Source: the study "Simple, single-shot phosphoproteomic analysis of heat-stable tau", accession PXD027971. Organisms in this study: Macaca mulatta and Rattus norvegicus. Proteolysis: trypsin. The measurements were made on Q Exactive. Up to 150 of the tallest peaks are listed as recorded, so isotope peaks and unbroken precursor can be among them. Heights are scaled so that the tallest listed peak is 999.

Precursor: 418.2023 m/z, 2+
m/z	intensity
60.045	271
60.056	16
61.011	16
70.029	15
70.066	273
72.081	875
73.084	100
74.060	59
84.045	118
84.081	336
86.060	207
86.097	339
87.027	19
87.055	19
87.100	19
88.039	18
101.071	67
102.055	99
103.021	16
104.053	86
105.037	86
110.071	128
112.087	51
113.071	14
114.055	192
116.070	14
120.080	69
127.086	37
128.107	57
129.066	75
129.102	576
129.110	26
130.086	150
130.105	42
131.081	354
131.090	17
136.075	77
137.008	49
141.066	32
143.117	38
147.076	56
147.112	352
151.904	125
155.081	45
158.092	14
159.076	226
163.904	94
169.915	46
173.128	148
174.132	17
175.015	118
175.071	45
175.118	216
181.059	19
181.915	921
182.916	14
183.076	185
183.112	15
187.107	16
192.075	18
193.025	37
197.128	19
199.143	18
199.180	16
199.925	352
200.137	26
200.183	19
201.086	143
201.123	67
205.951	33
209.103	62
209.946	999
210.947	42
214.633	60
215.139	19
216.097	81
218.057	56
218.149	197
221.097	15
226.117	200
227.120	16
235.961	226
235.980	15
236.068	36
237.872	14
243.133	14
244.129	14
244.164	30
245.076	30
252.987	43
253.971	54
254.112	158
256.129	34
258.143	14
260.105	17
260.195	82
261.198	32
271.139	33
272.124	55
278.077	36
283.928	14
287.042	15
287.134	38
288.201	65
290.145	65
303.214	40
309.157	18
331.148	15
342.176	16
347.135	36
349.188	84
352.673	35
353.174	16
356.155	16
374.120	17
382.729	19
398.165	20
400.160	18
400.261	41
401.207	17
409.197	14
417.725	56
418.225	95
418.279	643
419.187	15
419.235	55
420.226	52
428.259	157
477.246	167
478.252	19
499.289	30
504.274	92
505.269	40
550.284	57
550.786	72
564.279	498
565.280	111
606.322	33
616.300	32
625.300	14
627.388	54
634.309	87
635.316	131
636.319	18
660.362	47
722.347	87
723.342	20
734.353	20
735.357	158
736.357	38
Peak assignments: 147.112 y1; 218.149 y2; 349.188 y3; 420.226 y4; 477.246 y5; 564.279 y6; 635.316 y7; 722.347 y8; 114.055 b1; 201.086 b2; 272.124 b3; 129.102 y1-H2O; 130.086 y1-NH3; 200.137 y2-H2O; 201.123 y2-NH3; 309.157 y7-H2O²⁺; 352.673 y8-H2O²⁺; 183.076 b2-H2O; 254.112 b3-H2O; 398.165 b5-H2O; 86.060 a1; 244.129 a3; 409.197 precursor-H2O²⁺; 216.097 internal ASG; 260.105 internal GAM; 287.134 internal ASGA; 347.135 internal SGAM; 60.045 imm. S; 84.081 imm. K-NH3; 104.053 imm. M; 130.105 y1-H2O iso1; 131.090 y1-NH3 iso1; 353.174 y8-H2O²⁺ iso1; 478.252 y5 iso1; 565.280 y6 iso1; 636.319 y7 iso1
Peptide: (+42.01)-ASASGAMAK, 0.99
Calculated mass: 834.3906 Da
Mass error: -0.6 ppm
Intensity explained: 31%
Bonds covered: 8 of 8
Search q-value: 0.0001